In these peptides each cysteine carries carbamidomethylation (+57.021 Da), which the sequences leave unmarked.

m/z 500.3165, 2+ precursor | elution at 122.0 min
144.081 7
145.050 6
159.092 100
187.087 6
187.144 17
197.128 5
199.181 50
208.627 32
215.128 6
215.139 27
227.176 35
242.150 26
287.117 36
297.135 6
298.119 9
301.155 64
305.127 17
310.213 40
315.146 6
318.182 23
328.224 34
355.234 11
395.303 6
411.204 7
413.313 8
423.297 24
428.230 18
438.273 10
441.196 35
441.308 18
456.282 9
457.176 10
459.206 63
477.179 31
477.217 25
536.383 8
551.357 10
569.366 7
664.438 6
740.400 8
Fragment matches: 159.09 -> imm(W) | 199.18 -> a_2 | 227.18 -> b_2 | 310.21 -> b_3-H2O | 318.18 -> y_2 | 328.22 -> b_3 | 355.23 -> internal ILQ | 413.31 -> a_4 | 423.30 -> b_4-H2O | 428.23 -> y_3-H2O | 441.31 -> b_4 | 456.28 -> internal TILQ | 536.38 -> b_5-H2O | 664.44 -> b_6-H2O
Best candidate: ILTILQWL, probability 95%
Elemental formula: C50H82N10O11
Calculated monoisotopic mass: 998.6165 Da
Bonds covered: 4 of 7
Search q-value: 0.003
From protein: Autotaxin (Enpp2, Q9R1E6)
Residues: 285-292

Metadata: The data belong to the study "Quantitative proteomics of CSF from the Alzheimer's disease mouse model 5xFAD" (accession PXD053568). The specimen is from Mus musculus. The study tests how amyloid pathology in the 5xFAD Alzheimer's disease mouse model changes the cerebrospinal fluid proteome, using an improved CSF collection method. CSF from 7-month-old 5xFAD mice and wild-type littermates (n = 5 each) was analysed by label-free LC-MS/MS with both data-dependent and data-independent acquisition. Sample details: material: cerebrospinal fluid. Protease used: trypsin. MS instrument: Q Exactive HF | fragmentation: HCD.